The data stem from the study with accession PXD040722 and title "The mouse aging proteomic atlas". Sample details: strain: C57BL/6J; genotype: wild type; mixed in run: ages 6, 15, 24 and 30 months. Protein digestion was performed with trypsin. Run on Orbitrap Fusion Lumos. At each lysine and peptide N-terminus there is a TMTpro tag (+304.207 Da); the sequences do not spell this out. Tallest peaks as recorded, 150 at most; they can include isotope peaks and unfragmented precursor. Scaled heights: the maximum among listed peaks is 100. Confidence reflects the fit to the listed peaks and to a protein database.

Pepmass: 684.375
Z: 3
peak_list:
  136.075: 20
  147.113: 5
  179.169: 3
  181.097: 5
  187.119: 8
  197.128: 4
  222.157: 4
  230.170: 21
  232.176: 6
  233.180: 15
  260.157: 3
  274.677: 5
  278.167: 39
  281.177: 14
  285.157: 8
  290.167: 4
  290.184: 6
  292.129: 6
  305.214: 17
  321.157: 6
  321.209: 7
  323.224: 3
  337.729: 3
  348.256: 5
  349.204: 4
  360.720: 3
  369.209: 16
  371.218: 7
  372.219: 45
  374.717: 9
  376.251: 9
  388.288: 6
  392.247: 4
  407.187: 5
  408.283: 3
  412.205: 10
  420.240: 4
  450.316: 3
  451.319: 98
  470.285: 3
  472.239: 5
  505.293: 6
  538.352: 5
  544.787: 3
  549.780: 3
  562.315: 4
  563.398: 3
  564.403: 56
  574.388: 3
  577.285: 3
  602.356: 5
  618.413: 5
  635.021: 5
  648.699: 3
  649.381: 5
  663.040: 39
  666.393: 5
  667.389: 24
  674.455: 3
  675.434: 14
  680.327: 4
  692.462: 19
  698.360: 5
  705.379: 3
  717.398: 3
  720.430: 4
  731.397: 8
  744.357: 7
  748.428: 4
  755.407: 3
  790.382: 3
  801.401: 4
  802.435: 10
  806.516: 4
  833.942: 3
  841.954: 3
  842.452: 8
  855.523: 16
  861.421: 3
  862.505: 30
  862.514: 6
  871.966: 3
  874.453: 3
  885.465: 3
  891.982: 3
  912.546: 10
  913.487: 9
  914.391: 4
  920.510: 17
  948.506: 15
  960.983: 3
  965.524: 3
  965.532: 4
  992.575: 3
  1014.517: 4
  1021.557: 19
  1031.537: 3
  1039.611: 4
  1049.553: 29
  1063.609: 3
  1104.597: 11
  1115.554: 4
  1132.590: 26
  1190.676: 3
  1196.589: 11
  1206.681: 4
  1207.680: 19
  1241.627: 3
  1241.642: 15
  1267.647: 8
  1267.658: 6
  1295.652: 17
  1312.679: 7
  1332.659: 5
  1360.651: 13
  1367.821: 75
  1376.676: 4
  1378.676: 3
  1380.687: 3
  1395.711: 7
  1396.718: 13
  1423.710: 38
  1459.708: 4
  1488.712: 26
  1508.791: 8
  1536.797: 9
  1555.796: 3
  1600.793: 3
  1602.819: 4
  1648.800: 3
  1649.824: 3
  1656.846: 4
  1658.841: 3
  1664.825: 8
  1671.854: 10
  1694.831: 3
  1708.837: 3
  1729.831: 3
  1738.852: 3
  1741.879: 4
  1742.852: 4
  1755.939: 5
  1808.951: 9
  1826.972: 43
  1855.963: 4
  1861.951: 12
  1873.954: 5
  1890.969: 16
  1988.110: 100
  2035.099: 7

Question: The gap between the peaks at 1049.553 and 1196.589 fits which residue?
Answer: Gap 147.036: methionine (M) with oxidation, residue mass 147.035.

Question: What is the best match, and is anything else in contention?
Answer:
- SRAEAETM[Oxidation]YQIK | near certain

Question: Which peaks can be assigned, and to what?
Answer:
y1 451.319
y2 564.403
y3 692.462
y4 855.523
b1 392.247
b2(2+) 274.677
b4 748.428
b4(2+) 374.717
b6 948.506
b7 1049.553
b8 1196.589
b9(2+) 680.327
b10(2+) 744.357
b11 1600.793
y3-18 674.455
y3-17 675.434
y6-64 1039.611
b3-17 602.356
b4-17 731.397
b5-17 802.435
b7-18 1031.537
b8-64 1132.590
b9-64 1295.652
b10-64 1423.710
b11-64 1536.797
a4 720.430
a6 920.510
a7 1021.557
parent-64(3+) 663.040
immonium Y 136.075
cleaved tag 305.214

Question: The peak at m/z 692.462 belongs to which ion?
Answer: The annotation at m/z 692.462 is y3, which stands for the last 3 residues (QIK), charge 1+.

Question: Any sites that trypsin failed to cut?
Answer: n = 1; after R2.

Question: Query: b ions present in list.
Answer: b1, b2, b4, b6, b7, b8, b9, b10 and b11.